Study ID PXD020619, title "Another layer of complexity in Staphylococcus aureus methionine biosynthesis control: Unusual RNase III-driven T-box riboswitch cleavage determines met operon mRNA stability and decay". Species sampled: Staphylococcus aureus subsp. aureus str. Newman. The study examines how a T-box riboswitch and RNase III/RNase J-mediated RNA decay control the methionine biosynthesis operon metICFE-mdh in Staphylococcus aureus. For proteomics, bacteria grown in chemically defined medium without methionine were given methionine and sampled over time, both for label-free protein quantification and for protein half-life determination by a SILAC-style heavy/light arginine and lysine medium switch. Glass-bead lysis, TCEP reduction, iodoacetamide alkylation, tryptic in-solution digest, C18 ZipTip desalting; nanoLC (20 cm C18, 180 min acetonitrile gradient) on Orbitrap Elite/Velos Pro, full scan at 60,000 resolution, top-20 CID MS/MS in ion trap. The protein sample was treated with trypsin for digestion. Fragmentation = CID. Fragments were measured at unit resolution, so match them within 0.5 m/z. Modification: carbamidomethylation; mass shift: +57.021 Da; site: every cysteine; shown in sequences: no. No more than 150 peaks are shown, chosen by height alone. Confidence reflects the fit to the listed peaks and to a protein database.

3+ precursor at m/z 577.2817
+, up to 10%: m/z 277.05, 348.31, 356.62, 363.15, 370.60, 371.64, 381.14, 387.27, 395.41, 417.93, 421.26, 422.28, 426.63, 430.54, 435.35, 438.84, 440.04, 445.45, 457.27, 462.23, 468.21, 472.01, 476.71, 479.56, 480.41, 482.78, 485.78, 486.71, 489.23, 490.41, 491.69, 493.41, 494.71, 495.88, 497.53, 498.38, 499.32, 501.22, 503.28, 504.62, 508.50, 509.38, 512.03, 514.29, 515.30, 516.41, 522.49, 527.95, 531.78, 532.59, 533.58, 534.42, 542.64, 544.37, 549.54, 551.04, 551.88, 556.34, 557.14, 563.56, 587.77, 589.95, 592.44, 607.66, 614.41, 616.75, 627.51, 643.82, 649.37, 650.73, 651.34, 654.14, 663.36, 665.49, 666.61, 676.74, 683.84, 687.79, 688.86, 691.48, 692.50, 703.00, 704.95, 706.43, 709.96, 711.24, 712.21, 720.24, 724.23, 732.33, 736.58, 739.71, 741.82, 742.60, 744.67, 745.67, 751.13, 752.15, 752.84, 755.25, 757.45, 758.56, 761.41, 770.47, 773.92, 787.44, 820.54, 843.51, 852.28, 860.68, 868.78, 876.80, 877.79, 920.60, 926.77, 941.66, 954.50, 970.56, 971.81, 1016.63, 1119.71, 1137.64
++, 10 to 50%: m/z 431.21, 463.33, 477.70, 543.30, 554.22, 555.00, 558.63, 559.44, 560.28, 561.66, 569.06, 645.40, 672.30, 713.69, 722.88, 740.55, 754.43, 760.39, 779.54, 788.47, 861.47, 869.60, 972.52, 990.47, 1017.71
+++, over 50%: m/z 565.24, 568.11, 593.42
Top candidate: K[Label:13C(6)15N(2)]ASANIFETDEETMK[Label:13C(6)15N(2)], very strong, 99%
Modified residues: a heavy SILAC label on K1 and a heavy SILAC label on K15
Calculated mass: 1728.8211 Da
Explained intensity: 33%
Backbone bonds with an ion: 9 of 14
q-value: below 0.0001
Organism: Staphylococcus aureus
Peaks accounted for:
| m/z | ion |
|---|---|
| 387.27 | y3 |
| 431.21 | y7++ |
| 435.35 | b8++ |
| 463.33 | b5-NH3 |
| 480.41 | b5 |
| 485.78 | b9++ |
| 516.41 | y4 |
| 534.42 | b10-H2O++ |
| 543.30 | b10++ |
| 560.28 | y9-H2O++ |
| 593.42 | b6 |
| 645.40 | y5 |
| 672.30 | b12++ |
| 722.88 | b13++ |
| 740.55 | b7 |
| 760.39 | y6 |
| 761.41 | y6 isotope |
| 779.54 | b14-H2O++ |
| 788.47 | b14++ or y14-H2O++ |
| 861.47 | y7 |
| 869.60 | b8 |
| 970.56 | b9 |
| 972.52 | y8-H2O |
| 990.47 | y8 |
| 1137.64 | y9 |